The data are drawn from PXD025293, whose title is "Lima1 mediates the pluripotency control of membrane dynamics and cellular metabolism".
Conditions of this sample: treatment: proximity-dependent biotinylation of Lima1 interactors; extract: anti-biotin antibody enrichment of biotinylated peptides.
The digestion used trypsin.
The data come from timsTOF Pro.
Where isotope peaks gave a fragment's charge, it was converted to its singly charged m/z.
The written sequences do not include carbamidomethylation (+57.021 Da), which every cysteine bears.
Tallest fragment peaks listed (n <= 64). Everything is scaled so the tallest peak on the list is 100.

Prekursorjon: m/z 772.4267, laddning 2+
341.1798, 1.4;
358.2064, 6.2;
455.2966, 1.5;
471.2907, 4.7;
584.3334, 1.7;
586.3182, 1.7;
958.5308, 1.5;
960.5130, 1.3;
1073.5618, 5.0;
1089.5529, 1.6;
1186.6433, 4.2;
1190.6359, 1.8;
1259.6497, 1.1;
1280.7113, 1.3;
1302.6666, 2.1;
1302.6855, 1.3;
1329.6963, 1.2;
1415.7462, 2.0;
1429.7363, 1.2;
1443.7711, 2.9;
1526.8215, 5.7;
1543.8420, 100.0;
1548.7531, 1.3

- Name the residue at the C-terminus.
  Lysine (K).

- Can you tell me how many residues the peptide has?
  Peptide length = 14 residues.

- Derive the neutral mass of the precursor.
  The calculation (m/z − 1.00728) × 2 returns 1542.839 Da.

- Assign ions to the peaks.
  {"358.2064": "y3", "471.2907": "y4", "586.3182": "y5", "960.5130": "y8", "1089.5529": "y9", "1302.6666": "y12", "1415.7462": "y13", "455.2966": "b5", "584.3334": "b6", "958.5308": "b9", "1073.5618": "b10", "1186.6433": "b11", "341.1798": "y3-NH3", "1543.8420": "precursor"}

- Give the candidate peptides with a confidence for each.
  KLGGVEFNIDLPNK - 99%